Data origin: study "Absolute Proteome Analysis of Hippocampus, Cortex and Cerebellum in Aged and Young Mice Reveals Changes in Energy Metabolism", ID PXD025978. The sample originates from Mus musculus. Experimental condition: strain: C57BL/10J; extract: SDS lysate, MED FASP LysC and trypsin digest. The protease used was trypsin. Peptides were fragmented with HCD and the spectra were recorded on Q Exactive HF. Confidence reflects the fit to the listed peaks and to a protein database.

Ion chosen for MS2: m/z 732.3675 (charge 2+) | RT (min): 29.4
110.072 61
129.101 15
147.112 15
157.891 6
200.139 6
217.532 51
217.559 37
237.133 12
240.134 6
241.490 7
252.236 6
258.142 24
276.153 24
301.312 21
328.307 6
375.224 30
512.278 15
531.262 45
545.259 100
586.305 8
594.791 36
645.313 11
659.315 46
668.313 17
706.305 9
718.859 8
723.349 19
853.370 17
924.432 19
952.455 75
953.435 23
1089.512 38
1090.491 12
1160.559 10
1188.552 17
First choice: YERQEFVHVEK - 0.99
Elemental formula: C66H98N18O20
Theoretical neutral mass: 1462.7205 Da
Error: -0.0 ppm
Bond coverage: 7 of 10
Assignments: 110.072 is Imm-H; 129.101 is y1-H2O; 147.112 is y1; 237.133 is VH internal; 258.142 is y2-H2O; 276.153 is y2; 375.224 is y3; 512.278 is y4; 545.259 is b8++; 586.305 is y9++; 594.791 is b9++; 659.315 is b10++; 706.305 is b5; 723.349 is precursor-H2O++; 853.370 is b6; 952.455 is b7; 1089.512 is b8; 1188.552 is b9